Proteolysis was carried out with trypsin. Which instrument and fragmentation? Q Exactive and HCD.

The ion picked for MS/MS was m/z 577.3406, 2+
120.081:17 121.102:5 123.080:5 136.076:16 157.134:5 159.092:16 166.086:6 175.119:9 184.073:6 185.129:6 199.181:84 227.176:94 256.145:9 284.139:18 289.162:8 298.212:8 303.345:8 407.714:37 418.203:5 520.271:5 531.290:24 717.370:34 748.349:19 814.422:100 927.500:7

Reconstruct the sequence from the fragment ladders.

Precursor neutral mass is 1152.667 Da (m/z 577.3406, charge state 2+).

The y ions, taken from the C-terminus, build up from water plus a proton (19.018):
y1 175.119: +156.101 = R
y2 289.162: +114.043 = N
y3 418.203: +129.041 = E
y4 531.290: +113.087 = L/I
y5 717.370: +186.080 = W
y6 814.422: +97.052 = P
y7 927.500: +113.078 = L/I
Subtract the last y ion from the whole peptide (MH+): 226.17 = a mass that would fit L/I + L/I

Result: (226.17 Da)LPWLENR, incomplete where a mass is shown. Each L may be isoleucine.

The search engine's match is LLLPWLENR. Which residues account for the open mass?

LL accounts for the 226.17 gap (calc. 226.168).
The whole peptide comes to 1152.666 Da, against 1152.667 measured.

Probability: 99%
Peak annotations: 159.092 [imm(W)], 175.119 [y1], 199.181 [a2], 227.176 [b2], 256.145 [int. PW-CO], 284.139 [int. PW], 289.162 [y2], 407.714 [y6^2], 418.203 [y3], 531.290 [y4], 717.370 [y5], 814.422 [y6], 927.500 [y7]